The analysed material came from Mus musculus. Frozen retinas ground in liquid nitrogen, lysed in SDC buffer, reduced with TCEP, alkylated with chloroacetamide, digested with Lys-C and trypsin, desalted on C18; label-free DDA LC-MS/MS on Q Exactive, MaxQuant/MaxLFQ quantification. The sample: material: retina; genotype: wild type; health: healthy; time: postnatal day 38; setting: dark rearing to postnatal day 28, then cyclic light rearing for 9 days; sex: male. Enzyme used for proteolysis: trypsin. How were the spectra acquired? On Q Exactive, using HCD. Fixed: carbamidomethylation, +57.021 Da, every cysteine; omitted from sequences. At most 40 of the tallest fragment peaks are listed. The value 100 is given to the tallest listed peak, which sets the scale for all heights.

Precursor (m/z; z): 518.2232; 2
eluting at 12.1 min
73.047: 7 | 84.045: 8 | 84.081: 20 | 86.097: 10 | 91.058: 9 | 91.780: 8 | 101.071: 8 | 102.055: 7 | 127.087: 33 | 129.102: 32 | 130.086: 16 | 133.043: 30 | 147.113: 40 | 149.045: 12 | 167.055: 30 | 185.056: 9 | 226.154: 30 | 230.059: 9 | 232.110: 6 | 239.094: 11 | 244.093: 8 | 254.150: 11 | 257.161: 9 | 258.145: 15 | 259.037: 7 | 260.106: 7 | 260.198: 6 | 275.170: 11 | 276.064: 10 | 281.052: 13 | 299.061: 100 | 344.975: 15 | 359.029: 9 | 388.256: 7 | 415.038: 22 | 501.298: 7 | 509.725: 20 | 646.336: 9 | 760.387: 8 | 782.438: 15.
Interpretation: CDNEEIQK (99%)
Mods: only the fixed ones
Molecular formula: C40H66N12O18S
Mass error: -2.0 ppm
Intensity explained: 37%
Backbone bonds with an ion: 5 of 7
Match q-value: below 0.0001
From protein: Rod cGMP-specific 3',5'-cyclic phosphodiesterase subunit alpha (Pde6a, P27664)
Taxon: Mus musculus
Order not fixed by the main ion series: C1-D2
Matched peaks: y(1)+ (147.113) | y(2)+ (275.170) | y(3)+ (388.256) | y(5)+ (646.336) | y(6)+ (760.387) | b(2)+ (276.064) | y(1)-H2O+ (129.102) | y(1)-NH3+ (130.086) | y(2)-H2O+ (257.161) | y(2)-NH3+ (258.145) | a(1)+ (133.043) | imm E-H2O (84.045) | imm K-NH3 (84.081) | imm L/I (86.097) | imm Q (101.071) | imm E (102.055)